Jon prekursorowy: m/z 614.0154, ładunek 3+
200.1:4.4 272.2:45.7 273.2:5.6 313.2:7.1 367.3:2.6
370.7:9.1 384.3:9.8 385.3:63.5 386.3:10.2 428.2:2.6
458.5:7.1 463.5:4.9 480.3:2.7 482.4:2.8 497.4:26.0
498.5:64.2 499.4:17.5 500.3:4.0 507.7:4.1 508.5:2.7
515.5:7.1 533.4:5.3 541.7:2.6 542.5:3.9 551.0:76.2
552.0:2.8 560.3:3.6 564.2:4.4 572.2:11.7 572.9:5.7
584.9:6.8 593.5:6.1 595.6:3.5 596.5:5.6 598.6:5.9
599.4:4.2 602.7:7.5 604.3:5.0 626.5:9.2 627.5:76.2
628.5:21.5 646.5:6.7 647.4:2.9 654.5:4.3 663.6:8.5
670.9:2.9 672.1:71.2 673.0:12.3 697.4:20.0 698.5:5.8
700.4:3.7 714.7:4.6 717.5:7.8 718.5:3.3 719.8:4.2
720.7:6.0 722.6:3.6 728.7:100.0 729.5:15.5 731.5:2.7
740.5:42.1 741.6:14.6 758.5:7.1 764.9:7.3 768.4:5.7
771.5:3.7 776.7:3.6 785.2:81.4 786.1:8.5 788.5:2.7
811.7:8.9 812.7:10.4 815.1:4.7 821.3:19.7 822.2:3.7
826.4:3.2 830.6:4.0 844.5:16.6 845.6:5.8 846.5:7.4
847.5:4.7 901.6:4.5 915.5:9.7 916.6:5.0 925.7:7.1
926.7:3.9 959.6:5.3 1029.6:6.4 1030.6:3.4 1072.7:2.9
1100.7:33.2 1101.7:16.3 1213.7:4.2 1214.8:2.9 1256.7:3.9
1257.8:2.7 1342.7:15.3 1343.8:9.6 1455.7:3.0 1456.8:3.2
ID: AQLAIEAFANALEIIPR
Estimated confidence: 99%
Elemental formula: C84H138N22O24 | Error: -0.6 ppm
Identified fragments:
* 728.7 = b14++
* 785.2 = b15++
* 551.0 = b11++
* 627.5 = y5+
* 672.1 = b13++
* 498.5 = y4+
* 385.3 = y3+
* 272.2 = y2+
* 740.5 = y6+
* 1100.7 = b11+
* 497.4 = b5+
* 628.5 = y5+ iso1
* 697.4 = b7+
* 821.3 = y15++
* 499.4 = y4+ iso1
* 844.5 = b8+
* 1101.7 = b11+ iso1
* 1342.7 = b13+
* 741.6 = y6+ iso1
* 572.2 = y10++
* 386.3 = y3+ iso1
* 384.3 = b4+
* 915.5 = b9+
* 626.5 = b6+
* 370.7 = y6++
* 663.6 = y12-H2O++ or b13-NH3++
* 925.7 = y8+
* 515.5 = b10++
* 313.2 = b3+
* 1029.6 = b10+
* 698.5 = b7+ iso1
* 845.6 = b8+ iso1
* 916.6 = b9+ iso1
* 463.5 = y8++
* 200.1 = b2+
* 1213.7 = b12+
* 926.7 = y8+ iso1
* 722.6 = y6-H2O+
* 1030.6 = b10+ iso1
* 1456.8 = y13+
* 826.4 = b8-H2O+

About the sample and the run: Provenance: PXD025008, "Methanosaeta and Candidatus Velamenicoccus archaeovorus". Metaproteomics of a methanogenic limonene-degrading enrichment culture containing Methanosaeta and the Omnitrophica (OP3) epibiont Candidatus Velamenicoccus archaeovorus, to study its predatory metabolism. Two replicate cultures were split by differential centrifugation into three cell fractions (10kS cells, 100S aggregates, 100S cells), each separated by SDS-PAGE into 10 gel slices. Sample details: run type: fraction series; organism: Methanosaeta and Candidatus Velamenicoccus archaeovorus (enrichment culture); material: cells; medium: methanogenic medium with limonene as carbon source; fraction: gel slice 10. Proteins were digested with trypsin. The instrument was LTQ Orbitrap Velos, and the fragmentation method was CID. Fragment masses are of low resolution, good to about 0.5 m/z.